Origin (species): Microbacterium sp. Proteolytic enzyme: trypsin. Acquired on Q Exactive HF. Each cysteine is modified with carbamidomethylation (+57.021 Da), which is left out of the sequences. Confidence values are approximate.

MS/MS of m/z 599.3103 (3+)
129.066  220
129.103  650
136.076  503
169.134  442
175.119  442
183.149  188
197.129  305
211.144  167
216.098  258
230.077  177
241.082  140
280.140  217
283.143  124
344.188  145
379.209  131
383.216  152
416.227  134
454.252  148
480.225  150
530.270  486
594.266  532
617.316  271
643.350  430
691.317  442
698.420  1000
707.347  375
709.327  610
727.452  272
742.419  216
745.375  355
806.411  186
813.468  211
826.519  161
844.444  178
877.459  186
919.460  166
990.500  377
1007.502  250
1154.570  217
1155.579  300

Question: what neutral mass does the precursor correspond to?
Applying (m/z − 1.00728) × 3 yields 1794.909 Da.

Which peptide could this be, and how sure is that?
{"AAHVADGSPLAVLNASM(+15.99)R": "high, 99%"}

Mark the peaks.
- 709.327: b(8)
- 594.266: y(5)
- 530.270: y(5)-CH4SO
- 175.119: y(1)
- 691.317: b(8)-H2O
- 643.350: y(6)-CH4SO
- 990.500: b(11)
- 707.347: y(6)
- 280.140: b(3)
- 742.419: y(7)-CH4SO
- 806.411: y(7)
- 877.459: y(8)
- 919.460: b(10)
- 480.225: y(4)
- 416.227: y(4)-CH4SO
- 379.209: b(4)
- 283.143: b(6)++
Likely also present: TNDNPVFYVQYAHAR/3 at m/z 598.96, with b(2) 216.098, y(3) 383.216, y(4) 454.252, y(5) 617.316, y(6) 745.375, y(7) 844.444, y(8) 1007.502, y(9) 1154.570